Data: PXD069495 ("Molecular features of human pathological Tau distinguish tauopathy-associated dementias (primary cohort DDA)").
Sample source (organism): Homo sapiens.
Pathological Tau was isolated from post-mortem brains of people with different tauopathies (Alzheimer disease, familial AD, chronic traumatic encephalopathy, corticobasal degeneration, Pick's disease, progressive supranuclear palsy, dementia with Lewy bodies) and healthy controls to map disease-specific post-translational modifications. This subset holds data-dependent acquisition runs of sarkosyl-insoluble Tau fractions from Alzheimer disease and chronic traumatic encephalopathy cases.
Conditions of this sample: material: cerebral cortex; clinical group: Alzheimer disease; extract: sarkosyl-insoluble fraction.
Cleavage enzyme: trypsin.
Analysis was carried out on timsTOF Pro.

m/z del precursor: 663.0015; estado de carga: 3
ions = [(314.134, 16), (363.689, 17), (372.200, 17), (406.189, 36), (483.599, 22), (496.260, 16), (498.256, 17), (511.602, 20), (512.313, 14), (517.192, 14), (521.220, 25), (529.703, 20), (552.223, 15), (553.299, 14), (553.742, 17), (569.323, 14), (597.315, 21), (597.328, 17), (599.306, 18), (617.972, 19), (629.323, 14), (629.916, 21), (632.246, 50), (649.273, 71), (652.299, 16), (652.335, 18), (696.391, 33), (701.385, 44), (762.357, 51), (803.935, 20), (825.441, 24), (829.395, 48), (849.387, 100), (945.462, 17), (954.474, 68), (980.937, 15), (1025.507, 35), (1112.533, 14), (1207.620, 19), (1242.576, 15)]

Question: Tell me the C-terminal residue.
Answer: Arginine [R].

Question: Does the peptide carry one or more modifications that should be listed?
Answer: Affirmative: propionamide on C17.

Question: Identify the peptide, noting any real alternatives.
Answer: VPTDLAVEEALSLQDGC[+71.0371]R - 99%

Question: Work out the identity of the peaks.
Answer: {"PTD internal": 314.134, "y3": 406.189, "PTDLA internal": 498.256, "y4": 521.220, "b6": 597.328, "y5-NH3": 632.246, "y5": 649.273, "b7": 696.391, "y6": 762.357, "b8": 825.441, "y7": 849.387, "y8-NH3": 945.462, "b9": 954.474, "b10": 1025.507, "b12-H2O": 1207.620}